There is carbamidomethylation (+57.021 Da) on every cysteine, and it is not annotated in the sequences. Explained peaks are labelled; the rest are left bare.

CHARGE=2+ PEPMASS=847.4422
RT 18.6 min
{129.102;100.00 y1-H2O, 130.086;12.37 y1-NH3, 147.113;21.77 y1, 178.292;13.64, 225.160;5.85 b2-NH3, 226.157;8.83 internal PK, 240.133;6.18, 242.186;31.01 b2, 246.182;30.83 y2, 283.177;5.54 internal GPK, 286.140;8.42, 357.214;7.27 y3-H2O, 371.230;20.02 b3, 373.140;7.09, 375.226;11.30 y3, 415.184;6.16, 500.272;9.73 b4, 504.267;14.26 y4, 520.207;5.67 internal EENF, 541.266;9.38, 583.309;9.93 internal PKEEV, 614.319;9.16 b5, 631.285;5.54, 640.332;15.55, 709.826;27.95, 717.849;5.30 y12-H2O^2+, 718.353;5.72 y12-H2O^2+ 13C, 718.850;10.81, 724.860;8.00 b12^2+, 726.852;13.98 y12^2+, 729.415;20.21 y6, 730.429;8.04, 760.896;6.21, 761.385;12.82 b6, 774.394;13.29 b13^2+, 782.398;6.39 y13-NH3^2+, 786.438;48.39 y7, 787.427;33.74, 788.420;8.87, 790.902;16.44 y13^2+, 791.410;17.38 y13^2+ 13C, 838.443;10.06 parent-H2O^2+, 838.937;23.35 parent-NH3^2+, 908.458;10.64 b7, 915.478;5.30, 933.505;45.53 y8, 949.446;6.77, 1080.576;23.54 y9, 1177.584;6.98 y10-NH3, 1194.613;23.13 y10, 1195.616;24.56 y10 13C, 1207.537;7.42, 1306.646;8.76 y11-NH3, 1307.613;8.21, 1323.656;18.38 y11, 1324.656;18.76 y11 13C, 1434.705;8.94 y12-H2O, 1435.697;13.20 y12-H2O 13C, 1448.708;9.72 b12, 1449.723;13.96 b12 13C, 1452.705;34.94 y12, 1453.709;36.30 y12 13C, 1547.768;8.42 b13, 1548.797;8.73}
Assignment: LKEENFFGPKEEVK 99%
Elemental formula: C78H120N18O24
Precursor error: -1.4 ppm
Cleavages seen: 12 of 13
Protein's organism: Homo sapiens
Measured neutral mass: 1692.870 Da
Residues the ladder does not order: P9-K10

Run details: The specimen is from Homo sapiens. Experimental condition: strain: HepG2; material: cell lysate; extract: biotinylated RNA probe streptavidin pull-down; fraction: gel band 04. Peptides were produced with trypsin as the protease. Analysis was carried out on Orbitrap Fusion Lumos.